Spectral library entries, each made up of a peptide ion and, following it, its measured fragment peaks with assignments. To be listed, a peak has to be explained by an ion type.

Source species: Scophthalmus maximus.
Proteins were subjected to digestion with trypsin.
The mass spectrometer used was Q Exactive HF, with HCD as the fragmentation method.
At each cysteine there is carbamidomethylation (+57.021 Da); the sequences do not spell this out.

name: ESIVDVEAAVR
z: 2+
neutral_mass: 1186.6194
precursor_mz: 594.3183
m_z: [759.40,858.47,644.37,545.30,312.15,201.12,217.08,199.07,416.26,330.17,175.12,971.55,185.17,173.13,411.23,526.25,229.12,345.22,189.09,187.11,213.16,215.10,274.19]
int: [1000,723,343,307,260,168,165,143,136,121,117,99,92,81,73,64,60,55,49,36,33,32,31]
assignment: ["y7","y8","y6","y5","b3-H2O","internal SI","b2","b2-H2O","y4","b3","y1","y9","internal IV-CO","internal SI-CO","b4-H2O","b5-H2O","internal VE","y3","a2","internal VD-CO","internal IV","internal VD","y2"]
How sure: near certain

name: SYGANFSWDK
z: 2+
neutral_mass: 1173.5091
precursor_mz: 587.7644
m_z: [136.08,223.11,924.42,147.11,129.10,308.12,120.08,682.32,867.39,251.10,130.09,535.25]
int: [1000,300,183,100,62,39,39,33,27,27,25,25]
assignment: ["imm. Y","a2","y8","y1","y1-H2O","b3","imm. F","y5","y7","b2","y1-NH3","y4"]
How sure: near certain

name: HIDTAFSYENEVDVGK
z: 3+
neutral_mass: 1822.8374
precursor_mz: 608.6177
m_z: [129.10,136.08,120.08,147.11,754.35,538.26,760.38,110.07,889.43,685.33,204.13,517.30,418.23,520.26]
int: [1000,882,609,326,312,302,279,256,253,224,195,148,138,130]
assignment: ["y1-H2O","imm. Y","imm. F","y1","b7-H2O","b5","y7","imm. H","y8","b6","y2","y5","y4","b5-H2O"]
How sure: near certain

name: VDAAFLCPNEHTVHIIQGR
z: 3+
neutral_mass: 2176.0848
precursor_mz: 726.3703
m_z: [780.89,700.87,911.46,286.14,910.97,215.10,837.42,1400.74,120.08,772.39,946.48,982.01,175.12,723.43,110.07,771.89,258.11,357.18,360.20,405.17,822.49,187.11,473.29]
int: [1000,992,747,656,610,587,575,350,342,341,329,280,254,233,233,214,212,202,157,141,137,130,127]
assignment: ["y13²⁺","y12²⁺","y15²⁺ 13C","b3","y15²⁺","b2","y14²⁺","y12","imm. F","y13-NH3²⁺","y16²⁺","y17²⁺","y1","y6","imm. H","y13-H2O²⁺","internal DAA","b4","y3","internal DAAF","y7","a2","y4"]
How sure: near certain

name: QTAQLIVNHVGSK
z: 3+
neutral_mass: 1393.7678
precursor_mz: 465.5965
m_z: [740.41,641.33,147.11,213.09,129.10,524.28,539.31,853.49,525.27,370.71,390.23,411.20,483.79,130.09,459.93,110.07,291.17,459.59,427.25,637.36,412.19,301.15,527.29,966.57]
int: [1000,644,621,582,563,520,417,324,312,312,309,300,287,270,268,260,256,249,221,215,211,204,181,181]
assignment: ["y7","y6","y1","b2-NH3","y1-H2O","b5-H2O","y10-NH3²⁺","y8","b5-NH3","y7²⁺","y4","b4-H2O","y9²⁺","y1-NH3","parent-NH3³⁺","imm. H","y3","parent-H2O³⁺","y8²⁺","b6-H2O","b4-NH3","b3","y5","y9"]
How sure: near certain